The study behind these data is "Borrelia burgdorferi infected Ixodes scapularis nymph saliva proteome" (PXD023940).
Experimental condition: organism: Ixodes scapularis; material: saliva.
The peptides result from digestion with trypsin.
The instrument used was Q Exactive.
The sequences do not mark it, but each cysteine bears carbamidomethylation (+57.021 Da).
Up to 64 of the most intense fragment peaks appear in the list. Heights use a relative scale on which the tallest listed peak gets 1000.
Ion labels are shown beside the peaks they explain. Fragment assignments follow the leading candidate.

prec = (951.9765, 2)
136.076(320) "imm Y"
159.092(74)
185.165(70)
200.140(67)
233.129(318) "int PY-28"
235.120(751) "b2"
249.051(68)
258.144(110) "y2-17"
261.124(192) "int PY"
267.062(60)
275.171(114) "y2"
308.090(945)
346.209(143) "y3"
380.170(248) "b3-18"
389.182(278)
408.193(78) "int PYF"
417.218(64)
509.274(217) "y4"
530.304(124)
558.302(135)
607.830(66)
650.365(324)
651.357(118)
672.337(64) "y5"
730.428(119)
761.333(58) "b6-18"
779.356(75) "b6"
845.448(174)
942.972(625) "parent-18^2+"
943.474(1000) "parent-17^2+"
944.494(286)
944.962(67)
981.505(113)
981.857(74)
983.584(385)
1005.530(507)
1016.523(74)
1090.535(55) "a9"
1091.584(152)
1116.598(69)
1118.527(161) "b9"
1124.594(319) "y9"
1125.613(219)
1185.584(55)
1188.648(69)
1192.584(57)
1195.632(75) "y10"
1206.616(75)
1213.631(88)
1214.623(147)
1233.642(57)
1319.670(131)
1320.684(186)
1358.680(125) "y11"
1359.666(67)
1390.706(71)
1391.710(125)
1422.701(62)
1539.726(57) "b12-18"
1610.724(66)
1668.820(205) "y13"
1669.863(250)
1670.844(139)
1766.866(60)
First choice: HPYFYAPELLYYAQK, 0.99
Modifications: none | Elemental formula: C95H127N19O23 | Error: +1.7 ppm | Matched intensity: 46% | Bond coverage: 9 of 14 | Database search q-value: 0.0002 | Source protein: Albumin (ALB, P49065) | Residues: 170-184 | Taxon: Oryctolagus cuniculus | Residues the ladder does not order: H1-P2, Y3-F4, P7-L9, Q14-K15